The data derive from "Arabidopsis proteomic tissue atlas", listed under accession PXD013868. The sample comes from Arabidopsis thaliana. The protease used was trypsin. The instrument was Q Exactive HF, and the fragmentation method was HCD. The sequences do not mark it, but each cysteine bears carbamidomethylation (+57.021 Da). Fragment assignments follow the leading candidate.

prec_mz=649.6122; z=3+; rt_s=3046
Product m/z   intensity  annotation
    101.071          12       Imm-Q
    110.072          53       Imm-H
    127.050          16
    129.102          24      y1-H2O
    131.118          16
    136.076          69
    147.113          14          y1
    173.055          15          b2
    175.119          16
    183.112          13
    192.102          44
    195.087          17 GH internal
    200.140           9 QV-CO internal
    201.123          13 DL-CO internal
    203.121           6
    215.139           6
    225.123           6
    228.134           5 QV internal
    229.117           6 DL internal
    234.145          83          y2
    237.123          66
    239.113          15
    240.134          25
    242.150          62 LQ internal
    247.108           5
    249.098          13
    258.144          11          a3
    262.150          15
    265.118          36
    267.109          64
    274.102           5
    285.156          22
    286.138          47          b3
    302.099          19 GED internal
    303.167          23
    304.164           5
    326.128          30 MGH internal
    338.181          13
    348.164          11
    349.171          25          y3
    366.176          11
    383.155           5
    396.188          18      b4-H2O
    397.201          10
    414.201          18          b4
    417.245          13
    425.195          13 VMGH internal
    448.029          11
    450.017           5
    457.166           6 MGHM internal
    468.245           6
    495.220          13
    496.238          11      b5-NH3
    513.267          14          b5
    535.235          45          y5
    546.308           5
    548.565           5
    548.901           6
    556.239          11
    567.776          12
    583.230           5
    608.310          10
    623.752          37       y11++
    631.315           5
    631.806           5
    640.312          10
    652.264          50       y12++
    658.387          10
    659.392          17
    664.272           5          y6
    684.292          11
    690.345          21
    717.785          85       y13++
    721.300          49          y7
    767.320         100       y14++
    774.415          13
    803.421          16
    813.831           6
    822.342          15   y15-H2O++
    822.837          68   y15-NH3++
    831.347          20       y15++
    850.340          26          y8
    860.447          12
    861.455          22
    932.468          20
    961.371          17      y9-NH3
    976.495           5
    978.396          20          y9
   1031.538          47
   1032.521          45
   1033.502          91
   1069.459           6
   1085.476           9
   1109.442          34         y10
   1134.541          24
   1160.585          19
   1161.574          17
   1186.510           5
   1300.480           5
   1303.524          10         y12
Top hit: GDLQVMGHMQEGEGEDSK, 99%
Molecular formula: C77H123N23O32S2 | Monoisotopic mass: 1945.8146 Da | Mass error: +0.1 ppm | Bond coverage: 15 of 17 | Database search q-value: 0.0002 | From protein: Factor of DNA methylation 4 (FDM4, Q9LMH6) | Protein positions: 522-539 | Order not fixed by the main ion series: G1-D2, G14-E15